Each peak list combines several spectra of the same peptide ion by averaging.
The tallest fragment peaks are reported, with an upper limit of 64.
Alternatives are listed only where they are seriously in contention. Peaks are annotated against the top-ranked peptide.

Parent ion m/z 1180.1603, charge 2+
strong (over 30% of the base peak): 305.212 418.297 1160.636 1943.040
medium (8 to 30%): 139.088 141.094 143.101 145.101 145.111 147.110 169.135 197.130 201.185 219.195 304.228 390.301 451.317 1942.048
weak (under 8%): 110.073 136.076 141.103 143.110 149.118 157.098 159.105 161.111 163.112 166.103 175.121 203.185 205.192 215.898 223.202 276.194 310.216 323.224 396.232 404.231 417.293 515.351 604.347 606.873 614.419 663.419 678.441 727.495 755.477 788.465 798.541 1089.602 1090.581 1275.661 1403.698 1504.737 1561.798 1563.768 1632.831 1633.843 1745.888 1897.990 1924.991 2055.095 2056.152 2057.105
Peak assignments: 175.121 y1 +R | 404.231 y3 +TQ | 604.347 y5 +SL | 788.465 y7 +AI | 1089.602 y10 +TAE | 1160.636 y11 +A | 1275.661 y12 +N(+0.98) | 1403.698 y14 +GA | 1504.737 y15 +T | 1561.798 y16 +G | 1632.831 y17 +A | 1745.888 y18 +I | 1942.048 y20 +PV | 418.297 b1 +(+304.21)-I | 515.351 b2 +P | 614.419 b3 +V | 727.495 b4 +I | 798.541 b5 +A | 2057.105 b19 | 1924.991 y20-NH3 | 390.301 a1 | 169.135 internal PV-CO | 197.130 internal PV | 310.216 internal PVI | 305.212 cleaved tag | 1633.843 y17 iso1 | 1943.040 y20 iso1
Rank 1: (+304.21)-IPVIAGTGAN(+0.98)ATAEAISLTQR
Conf.: 99%
Next best: n/a
Mods: an iTRAQ 8-plex tag on the N-terminus and deamidation on N10 | Intensity explained: 62% | Bonds covered: 15 of 20 | Organism: Escherichia coli | Stretches of unproven order: G8-A9, T12-E14, A15-I16, S17-L18

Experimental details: Sampled organism(s): Escherichia coli. The fragments were produced by HCD.